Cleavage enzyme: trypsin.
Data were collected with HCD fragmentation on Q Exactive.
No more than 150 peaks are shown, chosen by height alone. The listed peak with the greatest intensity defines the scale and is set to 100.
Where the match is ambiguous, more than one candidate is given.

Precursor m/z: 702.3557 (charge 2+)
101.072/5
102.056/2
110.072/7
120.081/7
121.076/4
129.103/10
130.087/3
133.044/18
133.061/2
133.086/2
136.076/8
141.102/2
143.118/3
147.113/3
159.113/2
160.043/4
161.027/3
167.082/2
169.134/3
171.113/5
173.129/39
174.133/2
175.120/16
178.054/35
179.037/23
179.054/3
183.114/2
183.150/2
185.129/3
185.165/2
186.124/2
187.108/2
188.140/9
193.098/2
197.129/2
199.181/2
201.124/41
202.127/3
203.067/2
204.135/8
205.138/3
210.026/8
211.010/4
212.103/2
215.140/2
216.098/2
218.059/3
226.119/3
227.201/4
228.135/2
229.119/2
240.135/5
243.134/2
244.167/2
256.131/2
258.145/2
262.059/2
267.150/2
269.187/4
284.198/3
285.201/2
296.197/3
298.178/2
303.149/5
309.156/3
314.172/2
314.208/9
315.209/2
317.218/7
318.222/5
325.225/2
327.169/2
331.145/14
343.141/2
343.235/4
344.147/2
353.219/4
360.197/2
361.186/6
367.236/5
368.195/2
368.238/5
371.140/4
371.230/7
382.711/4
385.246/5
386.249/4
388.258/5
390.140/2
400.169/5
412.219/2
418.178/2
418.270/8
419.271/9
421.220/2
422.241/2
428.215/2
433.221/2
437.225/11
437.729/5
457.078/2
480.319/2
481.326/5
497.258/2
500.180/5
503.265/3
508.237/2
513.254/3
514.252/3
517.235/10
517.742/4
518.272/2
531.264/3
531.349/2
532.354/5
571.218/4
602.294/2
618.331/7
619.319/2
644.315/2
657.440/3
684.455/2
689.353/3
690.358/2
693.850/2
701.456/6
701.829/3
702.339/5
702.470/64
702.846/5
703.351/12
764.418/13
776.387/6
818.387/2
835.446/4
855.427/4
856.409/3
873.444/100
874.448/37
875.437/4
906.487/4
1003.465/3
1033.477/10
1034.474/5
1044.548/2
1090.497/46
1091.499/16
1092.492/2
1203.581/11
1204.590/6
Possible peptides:
1. SIIGC(cam)PSATGVADR: 99%
Theoretical neutral mass: 1402.6875 Da
Error: +6.7 ppm
Explained intensity: 48%
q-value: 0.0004
Residues the ladder does not order: S1-I2, A8-V11, A12-D13
Interpreted peaks: 175.120 (y1) | 361.186 (y3) | 689.353 (y7) | 776.387 (y8) | 873.444 (y9) | 437.225 (y9++) | 1033.477 (y10) | 1090.497 (y11) | 1203.581 (y12) | 602.294 (y12++) | 201.124 (b2) | 314.208 (b3) | 371.230 (b4) | 531.264 (b5) | 855.427 (y9-H2O) | 508.237 (y10-H2O++) | 183.114 (b2-H2O) | 296.197 (b3-H2O) | 353.219 (b4-H2O) | 513.254 (b5-H2O) | 173.129 (a2) | 343.235 (a4) | 503.265 (a5) | 143.118 (internal-IG-CO) | 171.113 (internal-IG) | 218.059 (internal-GC(cam)) | 228.135 (internal-GVA) | 240.135 (internal-TGV-H2O) | 256.131 (internal-PSA) | 258.145 (internal-TGV) | 284.198 (internal-IIG) | 331.145 (internal-IGC(cam)) | 133.044 (immonium C(cam)) | 174.133 (a2 13C) | 202.127 (b2 13C) | 315.209 (b3 13C) | 437.729 (y9++ 13C) | 690.358 (y7 13C) | 874.448 (y9 13C) | 1034.474 (y10 13C) | 1091.499 (y11 13C) | 1204.590 (y12 13C)